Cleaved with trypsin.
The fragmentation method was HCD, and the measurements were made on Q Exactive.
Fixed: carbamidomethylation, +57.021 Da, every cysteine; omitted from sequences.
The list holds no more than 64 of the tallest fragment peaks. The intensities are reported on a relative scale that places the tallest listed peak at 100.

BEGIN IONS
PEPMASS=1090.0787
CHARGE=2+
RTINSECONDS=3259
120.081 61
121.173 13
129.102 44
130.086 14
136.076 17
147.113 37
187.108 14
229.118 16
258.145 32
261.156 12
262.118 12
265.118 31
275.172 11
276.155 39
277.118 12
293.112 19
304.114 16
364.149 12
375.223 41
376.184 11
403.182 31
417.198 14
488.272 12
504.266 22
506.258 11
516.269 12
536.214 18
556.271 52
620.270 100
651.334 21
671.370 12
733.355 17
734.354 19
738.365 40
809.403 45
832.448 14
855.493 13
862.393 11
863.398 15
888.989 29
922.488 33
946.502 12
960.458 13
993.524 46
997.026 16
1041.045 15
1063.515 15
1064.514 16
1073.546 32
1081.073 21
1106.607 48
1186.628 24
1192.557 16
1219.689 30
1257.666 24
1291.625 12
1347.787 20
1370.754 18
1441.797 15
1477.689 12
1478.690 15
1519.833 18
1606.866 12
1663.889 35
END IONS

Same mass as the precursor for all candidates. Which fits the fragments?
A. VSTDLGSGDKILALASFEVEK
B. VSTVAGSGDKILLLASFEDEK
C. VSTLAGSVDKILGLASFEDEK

Chosen: A (VSTDLGSGDKILALASFEVEK).

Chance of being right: 99%
Annotation: 120.081 [immonium F], 129.102 [y1-H2O+], 130.086 [y1-NH3+], 147.113 [y1+], 187.108 [b2+], 229.118 [internal-DL], 258.145 [y2-H2O+], 276.155 [y2+], 277.118 [internal-FE], 304.114 [internal-STD], 364.149 [internal-SFE], 375.223 [y3+], 403.182 [b4+], 417.198 [internal-STDL], 488.272 [a5+], 504.266 [y4+], 516.269 [b5+], 651.334 [y5+], 738.365 [y6+], 809.403 [y7+], 832.448 [y16++], 888.989 [y17++], 922.488 [y8+], 946.502 [y18++], 960.458 [b10+], 993.524 [y9+], 997.026 [y19++], 1073.546 [b11+], 1081.073 [p-H2O++], 1106.607 [y10+], 1186.628 [b12+], 1219.689 [y11+], 1257.666 [b13+], 1347.787 [y12+], 1370.754 [b14+], 1441.797 [b15+], 1519.833 [y14+], 1606.866 [y15+], 1663.889 [y16+]
Apparently also in the isolation window: EYFGGFGEVESIELPM[Oxidation]DNK, charge 2, m/z 1088.99; its peaks: 261.156 [y2+], 293.112 [b2+], 376.184 [y3+], 620.270 [y5+], 733.355 [y6+], 862.393 [y7+]